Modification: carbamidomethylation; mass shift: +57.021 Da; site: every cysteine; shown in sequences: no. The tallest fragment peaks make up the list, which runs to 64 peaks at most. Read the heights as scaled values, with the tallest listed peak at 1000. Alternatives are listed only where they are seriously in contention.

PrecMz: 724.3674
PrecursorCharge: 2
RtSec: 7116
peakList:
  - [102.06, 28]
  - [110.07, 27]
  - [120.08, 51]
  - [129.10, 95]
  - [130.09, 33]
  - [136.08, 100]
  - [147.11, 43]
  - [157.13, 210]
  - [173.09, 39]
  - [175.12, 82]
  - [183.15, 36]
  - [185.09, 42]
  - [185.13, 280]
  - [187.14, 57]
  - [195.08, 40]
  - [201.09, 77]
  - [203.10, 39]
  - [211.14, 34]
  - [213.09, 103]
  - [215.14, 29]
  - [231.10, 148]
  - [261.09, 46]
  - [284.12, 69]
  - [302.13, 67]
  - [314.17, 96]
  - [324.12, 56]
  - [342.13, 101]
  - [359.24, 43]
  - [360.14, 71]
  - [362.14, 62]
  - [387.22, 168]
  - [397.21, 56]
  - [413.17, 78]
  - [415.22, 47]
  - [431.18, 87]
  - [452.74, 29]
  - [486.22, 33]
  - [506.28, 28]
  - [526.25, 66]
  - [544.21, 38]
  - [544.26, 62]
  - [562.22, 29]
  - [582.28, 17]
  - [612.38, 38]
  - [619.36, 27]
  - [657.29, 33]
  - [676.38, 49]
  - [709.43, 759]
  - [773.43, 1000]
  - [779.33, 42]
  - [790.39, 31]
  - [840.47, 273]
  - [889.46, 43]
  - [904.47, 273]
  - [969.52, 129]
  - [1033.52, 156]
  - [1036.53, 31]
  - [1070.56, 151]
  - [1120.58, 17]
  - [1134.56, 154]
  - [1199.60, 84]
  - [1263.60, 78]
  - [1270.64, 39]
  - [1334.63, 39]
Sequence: IAETEMPGLM[Oxidation]ALR
Confidence: 50%
Alternatives: IAETEMPGLM[Oxidation]AIR (prob. 50%)
Mass alone cannot separate the I and L versions.
Neutral mass: 1446.720 Da
Identified fragments for the leading candidate: 102.06 = Imm-E, 157.13 = a2, 173.09 = int AE-CO, 175.12 = y1, 185.13 = b2, 201.09 = int AE, 203.10 = int ET-CO, 213.09 = int ET-H2O, 231.10 = int ET, 261.09 = int EM, 284.12 = int AET-H2O, 302.13 = int AET, 314.17 = b3, 342.13 = int ETE-H2O, 359.24 = y3, 360.14 = int ETE, 362.14 = int TEM, 387.22 = y7²⁺, 397.21 = b4-H2O, 415.22 = b4, 431.18 = int AETE, 452.74 = y8²⁺, 506.28 = y4, 526.25 = b5-H2O, 544.26 = b5, 612.38 = y6-CH4SO, 619.36 = y5, 657.29 = b6-H2O, 676.38 = y6, 709.43 = y7-CH4SO, 773.43 = y7, 840.47 = y8-CH4SO, 904.47 = y8, 969.52 = y9-CH4SO, 1033.52 = y9, 1070.56 = y10-CH4SO, 1134.56 = y10, 1199.60 = y11-CH4SO, 1263.60 = y11, 1270.64 = y12-CH4SO, 1334.63 = y12

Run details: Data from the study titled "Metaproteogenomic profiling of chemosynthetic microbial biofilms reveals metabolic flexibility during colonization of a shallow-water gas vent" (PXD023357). Sample conditions: organism: microbial mat metagenome (Epsilon- and Gammaproteobacteria); material: filamentous microbial biofilm; setting: shallow-water marine gas vent, about 3 m depth; extract: total protein, Laemmli buffer and urea, in-gel trypsin digest; method: label-free nanoLC-MS/MS, C18, Q Exactive HF, data-dependent acquisition. Protease for the digest: trypsin.